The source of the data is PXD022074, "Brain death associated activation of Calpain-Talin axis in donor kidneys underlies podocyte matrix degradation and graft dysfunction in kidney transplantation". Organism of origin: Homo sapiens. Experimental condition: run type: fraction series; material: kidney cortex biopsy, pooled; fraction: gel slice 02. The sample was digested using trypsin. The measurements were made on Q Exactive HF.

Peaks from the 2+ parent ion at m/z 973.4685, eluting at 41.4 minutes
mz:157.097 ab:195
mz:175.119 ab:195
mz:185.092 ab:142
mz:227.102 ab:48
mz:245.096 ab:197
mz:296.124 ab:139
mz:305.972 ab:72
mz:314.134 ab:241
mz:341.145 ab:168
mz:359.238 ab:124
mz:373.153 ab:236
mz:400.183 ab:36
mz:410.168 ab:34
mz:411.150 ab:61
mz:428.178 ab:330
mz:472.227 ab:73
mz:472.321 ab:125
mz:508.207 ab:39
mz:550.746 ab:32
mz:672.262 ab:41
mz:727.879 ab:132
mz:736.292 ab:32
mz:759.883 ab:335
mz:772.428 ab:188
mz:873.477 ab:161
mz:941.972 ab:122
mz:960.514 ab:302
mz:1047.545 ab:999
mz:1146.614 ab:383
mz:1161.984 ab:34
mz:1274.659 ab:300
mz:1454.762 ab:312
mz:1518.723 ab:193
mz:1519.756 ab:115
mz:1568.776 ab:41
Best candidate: SPENPM(ox)QVSSTGNELAIR
Match confidence: high, 99%
Also possible: -
PTMs: oxidation on M6
Molecular formula: C79H132N24O31S
Calculated monoisotopic mass: 1944.9211 Da
Backbone bonds with an ion: 12 of 17
From protein: Cubilin (CUBN, O60494)
Residues: 1470-1487
Protein's organism: Homo sapiens
Observed mass: 1944.922 Da
Order taken from the database: S1-P2, P5-M6, G12-E14, A16-I17
Ion assignments: a(2) at 157.097; y(1) at 175.119; b(2) at 185.092; int PE at 227.102; int PM(ox) at 245.096; b(3)-H2O at 296.124; b(3) at 314.134; int PEN at 341.145; y(3) at 359.238; int PM(ox)Q at 373.153; a(4) at 400.183; b(4)-H2O at 410.168; b(4)-NH3 at 411.150; b(4) at 428.178; y(4) at 472.321; b(5)-NH3 at 508.207; b(6) at 672.262; y(14)-CH4SO²⁺ at 727.879; y(14)²⁺ at 759.883; y(7) at 772.428; y(8) at 873.477; y(9) at 960.514; y(10) at 1047.545; y(11) at 1146.614; y(12) at 1274.659; y(14)-CH4SO at 1454.762